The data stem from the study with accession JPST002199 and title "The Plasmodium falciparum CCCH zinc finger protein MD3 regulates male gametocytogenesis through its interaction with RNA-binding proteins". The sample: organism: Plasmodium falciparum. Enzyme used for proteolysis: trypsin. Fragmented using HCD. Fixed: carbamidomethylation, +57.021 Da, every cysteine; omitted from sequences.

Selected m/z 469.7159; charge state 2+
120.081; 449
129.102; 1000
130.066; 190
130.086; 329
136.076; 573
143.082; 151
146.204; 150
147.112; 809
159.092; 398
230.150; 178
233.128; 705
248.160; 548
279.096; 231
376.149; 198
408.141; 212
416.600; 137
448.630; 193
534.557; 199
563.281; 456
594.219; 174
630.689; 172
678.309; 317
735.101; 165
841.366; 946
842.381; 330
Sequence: PYDEWTK
Probability correct: 99%
Close rivals: -
Modifications: none | Calculated mass: 937.4181 Da | Precursor mass error: -1.0 ppm | Intensity explained: 77% | Bond coverage: 5 of 6 | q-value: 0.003 | Measured neutral mass: 937.417 Da
Fragment matches:
mz,ion
129.102,y1-18
130.086,y1-17
136.076,immonium Y
147.112,y1
159.092,immonium W
230.150,y2-18
233.128,a2
248.160,y2
279.096,int YD
376.149,b3
408.141,int YDE
563.281,y4
594.219,int YDEW
678.309,y5
841.366,y6